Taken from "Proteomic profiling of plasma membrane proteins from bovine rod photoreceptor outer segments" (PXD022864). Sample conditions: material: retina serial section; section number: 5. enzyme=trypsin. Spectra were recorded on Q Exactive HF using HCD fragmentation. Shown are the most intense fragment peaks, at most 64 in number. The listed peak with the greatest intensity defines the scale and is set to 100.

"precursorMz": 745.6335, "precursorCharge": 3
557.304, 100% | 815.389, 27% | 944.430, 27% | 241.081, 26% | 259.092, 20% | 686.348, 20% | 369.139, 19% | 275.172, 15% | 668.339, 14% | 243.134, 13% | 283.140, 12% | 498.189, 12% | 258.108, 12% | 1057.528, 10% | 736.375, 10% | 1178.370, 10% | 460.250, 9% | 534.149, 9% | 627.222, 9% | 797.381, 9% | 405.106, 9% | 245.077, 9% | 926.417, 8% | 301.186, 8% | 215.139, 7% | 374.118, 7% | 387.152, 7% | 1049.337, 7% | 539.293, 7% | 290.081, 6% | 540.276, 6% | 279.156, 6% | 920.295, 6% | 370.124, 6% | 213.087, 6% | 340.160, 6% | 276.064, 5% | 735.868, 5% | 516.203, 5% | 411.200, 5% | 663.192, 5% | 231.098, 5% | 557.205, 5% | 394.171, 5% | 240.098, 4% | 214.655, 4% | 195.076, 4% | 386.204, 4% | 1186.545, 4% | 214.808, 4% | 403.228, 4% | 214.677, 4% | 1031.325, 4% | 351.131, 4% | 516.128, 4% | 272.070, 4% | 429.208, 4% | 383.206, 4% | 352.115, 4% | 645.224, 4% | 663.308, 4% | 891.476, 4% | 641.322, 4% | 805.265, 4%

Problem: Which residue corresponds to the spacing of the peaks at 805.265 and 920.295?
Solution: Gap 115.030: aspartate (D), residue mass 115.027.

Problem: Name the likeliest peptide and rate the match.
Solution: EEQEEC[Carbamidomethyl]DEELEEEPGQGAK 0.99

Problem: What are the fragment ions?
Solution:
557.30	y6+
815.39	y8+
944.43	y9+
241.08	b2-H2O+
259.09	b2+
686.35	y7+
369.14	b3-H2O+
275.17	y3+
668.34	y7-H2O+
243.13	int(EL)
283.14	int(PGQ)
498.19	b4-H2O+
258.11	int(EQ)
1057.53	y10+
1178.37	b9+
460.25	y5+
534.15	int(EEC[Carbamidomethyl]D)
627.22	b5-H2O+
797.38	y8-H2O+
405.11	int(EC[Carbamidomethyl]D)
245.08	int(DE)
926.42	y9-H2O+
215.14	int(EL-CO)
374.12	int(DEE)
387.15	b3+
1049.34	b8+
290.08	int(EC[Carbamidomethyl])
540.28	y6-NH3+
279.16	y6++
920.30	b7+
370.12	b3-NH3+
340.16	int(PGQG)
276.06	int(C[Carbamidomethyl]D)
411.20	int(PGQGA)
231.10	a2+
240.10	int(EQ-H2O)
386.20	y4-NH3+
1186.55	y11+
403.23	y4+
1031.33	b8-H2O+
272.07	int(EC[Carbamidomethyl]-H2O)
805.27	b6+

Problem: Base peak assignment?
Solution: m/z 557.304, ion y6+, the last 6 residues (PGQGAK), charge 1+.

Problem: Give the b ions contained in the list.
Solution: b2, b3, b6, b7, b8 and b9.